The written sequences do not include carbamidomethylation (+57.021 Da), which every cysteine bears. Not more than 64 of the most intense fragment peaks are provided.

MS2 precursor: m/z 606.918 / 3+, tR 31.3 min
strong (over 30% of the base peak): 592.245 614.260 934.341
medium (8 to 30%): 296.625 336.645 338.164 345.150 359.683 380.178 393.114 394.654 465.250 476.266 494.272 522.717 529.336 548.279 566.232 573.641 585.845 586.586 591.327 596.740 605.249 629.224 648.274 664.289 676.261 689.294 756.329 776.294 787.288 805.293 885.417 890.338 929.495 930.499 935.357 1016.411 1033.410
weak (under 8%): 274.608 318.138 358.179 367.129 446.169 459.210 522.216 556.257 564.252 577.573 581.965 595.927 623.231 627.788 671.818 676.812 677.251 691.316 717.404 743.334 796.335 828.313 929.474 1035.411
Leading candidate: AKS(ph)PQPPVEEEDEHF (confidence 90%)
Elemental formula: C76H112N19O31P; Monoisotopic mass: 1817.7509 Da; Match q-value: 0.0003; Protein: Heterogeneous nuclear ribonucleoprotein U (HNRNPU, Q00839); Location: 269-283; Protein's organism: Homo sapiens; Termini: one end was not made by the enzyme; Residues whose order the peaks leave open: A1-S3, P4-Q5, E11-F15
Ions assigned:
676.261 y5
805.293 y6 +E
934.341 y7 +E
1033.410 y8 +V
614.260 y10(2+) +PP
367.129 b3 +AKS(ph)
592.245 b5 +PQ
296.625 b5(2+)
689.294 b6 +P
345.150 b6(2+)
885.417 b8 +PV
787.288 y6-18
605.249 y10-18(2+)
446.169 b4-18
494.272 b5-98
591.327 b6-98
336.645 b6-17(2+)
564.252 a5
393.114 internal S(ph)PQ

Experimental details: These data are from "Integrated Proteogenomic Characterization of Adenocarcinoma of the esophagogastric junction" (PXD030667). Organism(s): Homo sapiens. The proteins underwent trypsin digestion. Note that the instrument was autoflex.